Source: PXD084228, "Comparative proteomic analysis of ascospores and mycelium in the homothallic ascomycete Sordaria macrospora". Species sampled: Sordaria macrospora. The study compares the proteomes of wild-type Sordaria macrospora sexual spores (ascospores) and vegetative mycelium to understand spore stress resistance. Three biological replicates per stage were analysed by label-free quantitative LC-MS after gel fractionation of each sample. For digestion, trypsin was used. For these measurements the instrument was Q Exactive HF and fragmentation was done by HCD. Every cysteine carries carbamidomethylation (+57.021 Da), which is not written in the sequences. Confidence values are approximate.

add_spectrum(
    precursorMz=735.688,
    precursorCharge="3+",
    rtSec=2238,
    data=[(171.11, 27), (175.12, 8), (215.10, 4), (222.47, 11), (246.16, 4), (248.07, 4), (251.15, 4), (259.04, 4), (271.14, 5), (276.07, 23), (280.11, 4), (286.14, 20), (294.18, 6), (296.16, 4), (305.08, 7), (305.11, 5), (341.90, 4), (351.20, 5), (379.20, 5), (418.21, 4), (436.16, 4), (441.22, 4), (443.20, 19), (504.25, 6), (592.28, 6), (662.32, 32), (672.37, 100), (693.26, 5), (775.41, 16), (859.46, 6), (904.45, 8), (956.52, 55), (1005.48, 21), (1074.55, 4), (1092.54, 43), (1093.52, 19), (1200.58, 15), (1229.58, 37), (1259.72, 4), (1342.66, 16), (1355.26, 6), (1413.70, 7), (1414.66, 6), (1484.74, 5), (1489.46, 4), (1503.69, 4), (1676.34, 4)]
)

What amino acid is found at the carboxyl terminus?
Arginine (R).

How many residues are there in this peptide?
20 residues long.

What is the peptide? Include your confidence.
1) AVDCFQAALHSTELGTSNQR (near certain)

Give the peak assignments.
b2: 171.11
y1: 175.12
internal VD: 215.10
internal DC-CO: 248.07
internal LH: 251.15
internal QAA: 271.14
internal DC: 276.07
b3: 286.14
y7-H2O++: 379.20
y4: 504.25
y6: 662.32
y7: 775.41
y8: 904.45
y9: 1005.48
y10: 1092.54
y11: 1229.58
y12: 1342.66
y13: 1413.70
y14: 1484.74